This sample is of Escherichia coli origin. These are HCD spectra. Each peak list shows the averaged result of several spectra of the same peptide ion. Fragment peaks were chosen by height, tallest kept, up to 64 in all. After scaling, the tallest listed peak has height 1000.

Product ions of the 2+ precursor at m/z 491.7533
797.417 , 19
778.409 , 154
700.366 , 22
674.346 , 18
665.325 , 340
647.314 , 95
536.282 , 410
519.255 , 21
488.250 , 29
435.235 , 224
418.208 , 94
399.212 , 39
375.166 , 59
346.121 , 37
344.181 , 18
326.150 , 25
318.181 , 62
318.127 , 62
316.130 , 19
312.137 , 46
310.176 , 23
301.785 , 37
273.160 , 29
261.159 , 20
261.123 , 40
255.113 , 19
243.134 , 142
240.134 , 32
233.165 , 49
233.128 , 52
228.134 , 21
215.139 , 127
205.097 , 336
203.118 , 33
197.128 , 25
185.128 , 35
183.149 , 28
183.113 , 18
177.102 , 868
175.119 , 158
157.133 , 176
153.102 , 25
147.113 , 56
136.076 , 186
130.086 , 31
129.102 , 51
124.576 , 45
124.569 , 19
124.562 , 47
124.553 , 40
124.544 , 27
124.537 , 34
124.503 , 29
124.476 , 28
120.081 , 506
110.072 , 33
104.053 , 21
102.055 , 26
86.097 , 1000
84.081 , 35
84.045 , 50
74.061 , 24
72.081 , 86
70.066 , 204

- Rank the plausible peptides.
  GFLETPYR - 0.99

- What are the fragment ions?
  70.066 immonium P
74.061 immonium T
84.045 immonium E-H2O
86.097 immonium L/I
102.055 immonium E
120.081 immonium F
136.076 immonium Y
175.119 y1+
177.102 a2+
205.097 b2+
215.139 int(LE-CO)
233.128 int(PY-CO)
233.165 int(FL-CO)
243.134 int(LE)
261.123 int(PY)
261.159 int(FL)
318.181 b3+
344.181 int(LET)
418.208 y3-NH3+
435.235 y3+
519.255 y4-NH3+
536.282 y4+
647.314 y5-H2O+
665.325 y5+
778.409 y6+

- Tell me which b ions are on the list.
  b2 and b3.

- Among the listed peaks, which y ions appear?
  y1, y3, y4, y5 and y6.

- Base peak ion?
  The peak at m/z 86.097 belongs to immonium L/I, i.e. the immonium ion of leucine or isoleucine.